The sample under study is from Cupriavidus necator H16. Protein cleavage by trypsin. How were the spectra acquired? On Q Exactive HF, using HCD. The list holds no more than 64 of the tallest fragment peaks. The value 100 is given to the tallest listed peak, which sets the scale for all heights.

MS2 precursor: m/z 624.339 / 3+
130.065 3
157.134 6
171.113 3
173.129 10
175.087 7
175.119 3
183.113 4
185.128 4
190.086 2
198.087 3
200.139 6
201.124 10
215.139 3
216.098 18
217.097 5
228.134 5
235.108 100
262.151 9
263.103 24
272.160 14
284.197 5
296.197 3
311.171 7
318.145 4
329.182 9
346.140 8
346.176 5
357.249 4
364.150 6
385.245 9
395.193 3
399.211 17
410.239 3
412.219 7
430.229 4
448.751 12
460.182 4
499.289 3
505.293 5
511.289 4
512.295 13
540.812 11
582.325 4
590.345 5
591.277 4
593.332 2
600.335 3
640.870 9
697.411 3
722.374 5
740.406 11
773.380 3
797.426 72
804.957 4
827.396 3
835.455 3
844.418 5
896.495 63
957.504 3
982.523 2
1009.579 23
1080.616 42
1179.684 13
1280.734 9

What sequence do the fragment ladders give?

Converting the precursor at m/z 624.339 (3+) to neutral mass gives 1869.995 Da.

y series (read from the C-terminus; start 19.018, water plus a proton):
y1 175.119: +156.101 = R
y2 262.151: +87.032 = S
y3 399.211: +137.060 = H
y4 512.295: +113.084 = L/I
y6 740.406: +228.111 = tentatively D + L/I, or E + V, or M + P, order unknown
y7 797.426: +57.020 = G
y8 896.495: +99.069 = V
y9 1009.579: +113.084 = L/I
y10 1080.616: +71.037 = A
y11 1179.684: +99.068 = V
y12 1280.734: +101.050 = T
Final y -> MH+: 590.27 = a stretch that the mass alone does not identify

b-ion ladder, read starting at the N-terminus, from a single proton (1.007):
b2 263.103: +262.096 = tentatively D + F, or M + M, order unknown
b3 364.150: +101.047 = T
b5 591.277: +227.127 = tentatively A + R, or L/I + N, or Q + V, order unknown

So far the sequence reads [262.096 Da]T[227.127 Da]TVALVG[228.111 Da]LHSR, with masses in place of the unread parts. L is written for L/I.

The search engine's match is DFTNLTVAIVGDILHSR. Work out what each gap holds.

262.096: DF, 262.095 by calculation
227.127: NL, 227.127 by calculation
228.111: DI, 228.111 by calculation
The peptide's calculated mass is 1869.995 Da.

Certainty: secure, 99%
Matched peaks:
157.134	int(AI-CO)
171.113	int(VA)
173.129	int(TV-CO)
175.119	y1
183.113	int(TV-H2O)
185.128	int(AI)
198.087	int(TN-H2O)
200.139	int(NL-CO)
201.124	int(TV)
215.139	int(LT)
216.098	int(TN)
228.134	int(NL)
235.108	a2
262.151	y2
263.103	b2
272.160	int(TVA)
284.197	int(VAI)
311.171	int(TNL-H2O)
329.182	int(TNL)
346.140	b3-H2O
364.150	b3
385.245	int(LTVA)
399.211	y3
430.229	int(TNLT)
448.751	y8++
460.182	b4-H2O
505.293	y9++
512.295	y4
540.812	y10++
590.345	y11++
591.277	b5
640.870	y12++
697.411	y13++
740.406	y6
773.380	b7-H2O
797.426	y7
804.957	y15++
844.418	b8-H2O
896.495	y8
957.504	b9-H2O
1009.579	y9
1080.616	y10
1179.684	y11
1280.734	y12